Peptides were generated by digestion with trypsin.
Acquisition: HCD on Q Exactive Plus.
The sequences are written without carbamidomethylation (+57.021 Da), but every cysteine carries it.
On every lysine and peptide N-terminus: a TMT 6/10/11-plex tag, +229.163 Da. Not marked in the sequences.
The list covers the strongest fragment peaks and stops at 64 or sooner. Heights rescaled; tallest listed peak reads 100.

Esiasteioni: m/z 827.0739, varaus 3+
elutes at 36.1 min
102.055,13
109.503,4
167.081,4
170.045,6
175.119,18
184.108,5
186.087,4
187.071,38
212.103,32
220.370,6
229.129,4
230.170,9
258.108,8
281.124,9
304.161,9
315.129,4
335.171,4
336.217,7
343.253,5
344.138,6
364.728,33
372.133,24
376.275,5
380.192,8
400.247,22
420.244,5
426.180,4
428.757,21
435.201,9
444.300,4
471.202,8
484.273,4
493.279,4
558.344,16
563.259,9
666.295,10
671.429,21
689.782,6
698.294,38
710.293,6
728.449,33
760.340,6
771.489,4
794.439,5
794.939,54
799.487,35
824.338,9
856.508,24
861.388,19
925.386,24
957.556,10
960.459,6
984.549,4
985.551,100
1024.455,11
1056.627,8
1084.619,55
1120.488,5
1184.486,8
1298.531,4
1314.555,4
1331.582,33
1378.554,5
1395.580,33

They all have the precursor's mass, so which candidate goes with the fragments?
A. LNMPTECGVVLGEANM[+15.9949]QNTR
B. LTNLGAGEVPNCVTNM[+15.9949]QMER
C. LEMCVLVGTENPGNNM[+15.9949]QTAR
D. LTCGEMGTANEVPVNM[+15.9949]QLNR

Best fit: B

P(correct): 0.99
Fragment ions: 102.055 is imm E, 175.119 is y1, 184.108 is int. PN-CO, 186.087 is int. GAG, 187.071 is int. GE, 212.103 is int. PN, 230.170 is cleaved tag, 258.108 is int. AGE, 304.161 is y2, 315.129 is int. GAGE, 343.253 is b1, 372.133 is int. PNC, 435.201 is y3, 444.300 is b2, 471.202 is int. VPNC, 558.344 is b3, 563.259 is y4, 666.295 is y11-CH4SO²⁺, 671.429 is b4, 689.782 is y11-NH3²⁺, 698.294 is y11²⁺, 710.293 is y5, 728.449 is b5, 760.340 is y6-CH4SO, 771.489 is a6, 799.487 is b6, 824.338 is y6, 856.508 is b7, 861.388 is y7-CH4SO, 925.386 is y7, 957.556 is a8, 960.459 is y8-CH4SO, 985.551 is b8, 1024.455 is y8, 1056.627 is a9, 1084.619 is b9, 1120.488 is y9-CH4SO, 1184.486 is y9, 1298.531 is y10, 1331.582 is y11-CH4SO, 1378.554 is y11-NH3, 1395.580 is y11